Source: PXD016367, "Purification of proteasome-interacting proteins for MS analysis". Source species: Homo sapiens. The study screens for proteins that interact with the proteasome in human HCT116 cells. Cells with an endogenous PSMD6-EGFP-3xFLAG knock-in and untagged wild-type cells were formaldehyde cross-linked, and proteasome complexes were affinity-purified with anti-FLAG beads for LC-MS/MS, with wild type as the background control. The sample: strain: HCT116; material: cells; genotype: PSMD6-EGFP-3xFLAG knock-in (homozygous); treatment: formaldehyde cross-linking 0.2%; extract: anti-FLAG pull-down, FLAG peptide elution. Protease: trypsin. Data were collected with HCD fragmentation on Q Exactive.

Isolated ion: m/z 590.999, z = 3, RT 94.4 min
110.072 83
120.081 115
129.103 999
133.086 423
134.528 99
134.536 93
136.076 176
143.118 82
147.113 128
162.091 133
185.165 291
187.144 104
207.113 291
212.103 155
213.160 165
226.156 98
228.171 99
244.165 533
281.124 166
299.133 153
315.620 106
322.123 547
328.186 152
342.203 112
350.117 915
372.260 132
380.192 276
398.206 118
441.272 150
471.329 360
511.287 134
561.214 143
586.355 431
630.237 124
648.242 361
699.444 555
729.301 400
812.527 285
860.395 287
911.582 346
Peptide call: (+26.02)-YC(+57.02)PNSVLVIIDVKPK, probable
PTMs: an acetaldehyde adduct on the N-terminus and carbamidomethylation on C2; Calculated mass: 1769.9750 Da; Share of listed intensity explained: 84%; Bond coverage: 11 of 14; Source protein: 26S proteasome non-ATPase regulatory subunit 7 (PSMD7, P51665); Location: 115-129; Measured neutral mass: 1769.975 Da; Residues whose order the peaks leave open: Y1-C2, P3-N4, V6-L7
Explained peaks: 129.103 y1-H2O; 136.076 imm(Y); 147.113 y1; 162.091 a1; 185.165 internal VL-CO; 212.103 internal PN; 213.160 internal VL; 226.156 y2-H2O; 228.171 internal VK; 244.165 y2; 281.124 internal PNS-H2O; 299.133 internal PNS; 322.123 a2; 328.186 internal IDV; 342.203 internal IID; 350.117 b2; 372.260 y3; 398.206 internal PNSV; 441.272 internal VIID; 471.329 y4; 511.287 internal PNSVL; 561.214 b4; 586.355 y5; 630.237 b5-H2O; 648.242 b5; 699.444 y6; 729.301 b6-H2O; 812.527 y7; 860.395 b7; 911.582 y8